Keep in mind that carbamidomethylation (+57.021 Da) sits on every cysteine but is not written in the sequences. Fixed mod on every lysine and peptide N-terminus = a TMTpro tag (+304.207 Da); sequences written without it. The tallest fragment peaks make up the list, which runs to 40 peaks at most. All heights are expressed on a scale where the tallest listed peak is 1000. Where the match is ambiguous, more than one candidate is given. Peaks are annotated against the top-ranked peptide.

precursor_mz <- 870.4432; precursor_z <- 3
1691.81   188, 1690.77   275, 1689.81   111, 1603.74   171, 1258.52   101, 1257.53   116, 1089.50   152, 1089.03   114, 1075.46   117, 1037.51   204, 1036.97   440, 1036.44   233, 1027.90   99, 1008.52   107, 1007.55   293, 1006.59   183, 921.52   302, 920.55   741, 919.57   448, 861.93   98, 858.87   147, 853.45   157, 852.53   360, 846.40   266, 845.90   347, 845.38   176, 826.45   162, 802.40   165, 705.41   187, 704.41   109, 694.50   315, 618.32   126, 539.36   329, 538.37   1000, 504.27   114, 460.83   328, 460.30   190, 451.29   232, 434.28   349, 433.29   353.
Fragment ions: 451.29 is y1 +K; 538.37 is y2 +S; 694.50 is y4 +GV; 919.57 is y6 +PQ; 460.30 is y6^2; 1006.59 is y7 +S; 504.27 is y7^2; 1089.03 is y20^2; 618.32 is b3 +Q[Deamidated]PS; 705.41 is b4 +S; 1075.46 is b8; 1603.74 is b14; 1690.77 is b15 +S; 845.90 is b15^2; 1036.97 is b19^2; 433.29 is y1-H2O; 802.40 is b5 or b14^2; 539.36 is y2 M+1; 1691.81 is b15 M+1
Match: Q[Deamidated]PSSPSGEGDGGELSPQGVSK
How sure: 0.65
Could also be: QPSSPSGEGDGGELSPQ[Deamidated]GVSK (0.05)
Precursor neutral mass: 2608.308 Da

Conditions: Taxon: Homo sapiens. Sample details: strain: Ramos; material: cells; extract: streptavidin enrichment of probe-labelled proteins (protein-directed ABPP); method: TMT multiplex, MS3, Orbitrap; multiplexed conditions: DMSO or competitors FWG-1A, FWG-1B, FWG-2A, FWG-2B (50 µM, 3 h) followed by alkyne probes FWG-3A, FWG-3B, FWG-4A, FWG-4B (10 µM, 1 h); fraction: 04. The protease used was trypsin. Fragmentation was done with CID. MS2 resolution: low (0.5 m/z tolerance).